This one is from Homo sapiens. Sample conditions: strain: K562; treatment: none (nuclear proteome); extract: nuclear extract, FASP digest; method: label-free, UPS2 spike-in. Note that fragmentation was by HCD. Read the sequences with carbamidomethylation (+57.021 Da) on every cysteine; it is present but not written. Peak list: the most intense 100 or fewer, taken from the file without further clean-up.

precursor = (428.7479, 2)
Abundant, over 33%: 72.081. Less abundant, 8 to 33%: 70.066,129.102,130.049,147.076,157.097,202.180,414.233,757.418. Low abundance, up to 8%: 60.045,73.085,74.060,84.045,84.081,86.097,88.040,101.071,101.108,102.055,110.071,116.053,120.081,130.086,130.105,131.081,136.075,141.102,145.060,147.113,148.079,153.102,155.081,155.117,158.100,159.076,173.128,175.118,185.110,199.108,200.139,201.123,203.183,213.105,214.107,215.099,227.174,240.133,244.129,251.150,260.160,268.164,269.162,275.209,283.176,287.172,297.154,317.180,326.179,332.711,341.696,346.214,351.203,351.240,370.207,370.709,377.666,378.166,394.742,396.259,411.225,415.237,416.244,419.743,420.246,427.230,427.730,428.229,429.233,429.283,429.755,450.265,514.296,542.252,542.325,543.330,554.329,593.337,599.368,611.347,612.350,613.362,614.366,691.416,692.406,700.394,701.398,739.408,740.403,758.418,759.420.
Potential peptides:
  VGSAKPGLQ: very high
PTMs: none | Elemental formula: C37H65N11O12 | Matched intensity: 79% | Bonds covered: 8 of 8 | Source protein: Carbonic anhydrase 2 (CA2, P00918) | Observed mass: 855.481 Da
Peak assignments: 72.08 = imm V, 414.23 = y4, 129.10 = a2, 157.10 = b2, 147.08 = y1, 70.07 = imm P, 757.42 = y8, 130.05 = y1-NH3, 86.10 = imm L/I, 415.24 = y4 iso1, 84.08 = imm K-NH3, 370.21 = y8-H2O^2, 268.16 = PGL internal, 700.39 = y7, 73.09 = imm V iso1, 758.42 = y8 iso1, 542.33 = y5, 613.36 = y6, 84.05 = imm Q-NH3, 60.05 = imm S, 244.13 = b3, 419.74 = parent-H2O^2, 701.40 = y7 iso1, 101.07 = imm Q, 269.16 = SAK-H2O internal, 543.33 = y5 iso1, 200.14 = AK internal, 739.41 = y8-H2O, 159.08 = SA internal, 260.16 = y2, 396.26 = KPGL internal, 155.08 = PG internal, 158.10 = b2 iso1, 420.25 = parent-H2O^2 iso1, 283.18 = KPG internal, 370.71 = y8-H2O^2 iso1, 130.11 = a2 iso1, 145.06 = GS internal, 692.41 = b8-H2O, 148.08 = y1 iso1, 287.17 = SAK internal, 614.37 = y6 iso1, 416.24 = y4 iso2, 297.15 = b4-H2O, 759.42 = y8 iso2, 341.70 = y7-H2O^2, 131.08 = SA-CO internal, 101.11 = imm K, 317.18 = y3